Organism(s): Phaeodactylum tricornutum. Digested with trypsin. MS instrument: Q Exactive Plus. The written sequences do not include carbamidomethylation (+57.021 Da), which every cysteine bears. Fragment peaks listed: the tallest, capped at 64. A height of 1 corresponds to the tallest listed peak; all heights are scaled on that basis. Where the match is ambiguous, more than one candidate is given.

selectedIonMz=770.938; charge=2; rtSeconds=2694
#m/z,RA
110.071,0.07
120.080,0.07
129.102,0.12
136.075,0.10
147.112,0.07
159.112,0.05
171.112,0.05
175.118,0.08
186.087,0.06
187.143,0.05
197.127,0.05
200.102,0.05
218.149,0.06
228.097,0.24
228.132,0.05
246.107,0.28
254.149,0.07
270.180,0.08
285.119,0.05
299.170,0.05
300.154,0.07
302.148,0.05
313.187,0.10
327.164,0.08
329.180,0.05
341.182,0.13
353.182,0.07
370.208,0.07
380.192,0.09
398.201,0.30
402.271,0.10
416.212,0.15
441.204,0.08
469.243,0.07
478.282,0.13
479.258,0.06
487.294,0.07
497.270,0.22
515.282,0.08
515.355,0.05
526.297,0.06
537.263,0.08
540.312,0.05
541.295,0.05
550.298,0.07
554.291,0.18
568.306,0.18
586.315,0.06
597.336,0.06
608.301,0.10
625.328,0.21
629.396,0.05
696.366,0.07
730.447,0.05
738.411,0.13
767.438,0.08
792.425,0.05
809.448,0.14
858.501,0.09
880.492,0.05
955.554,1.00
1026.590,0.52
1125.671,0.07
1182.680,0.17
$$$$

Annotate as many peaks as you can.
147.112 (y1), 218.149 (y2), 402.271 (y4), 515.355 (y5), 629.396 (y6), 730.447 (y7), 858.501 (y9), 955.554 (y10), 478.282 (y10^2+), 1026.590 (y11), 1125.671 (y12), 1182.680 (y13), 246.107 (b3), 416.212 (b5), 515.282 (b6), 586.315 (b7), 129.102 (y1-H2O), 228.097 (b3-H2O), 341.182 (b4-H2O), 398.201 (b5-H2O), 497.270 (b6-H2O), 568.306 (b7-H2O), 171.112 (internal-LG), 228.132 (internal-NI), 270.180 (internal-LGV), 299.170 (internal-NIA), 327.164 (internal-PGAT), 329.180 (internal-TNI), 441.204 (internal-PGATN), 554.291 (internal-PGATNI)

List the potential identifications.
1) SGTLGVAPGATNIALAK, probability 0.99

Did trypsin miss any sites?
No missed sites.

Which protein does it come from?
Uncharacterized protein (PTTT1_LOCUS9679, A0A8J9TG44), residues 185 to 201.

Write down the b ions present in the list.
b3, b5, b6 and b7.

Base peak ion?
The signal at m/z 955.554 is annotated y10: the last 10 residues (PGATNIALAK), charge 1+.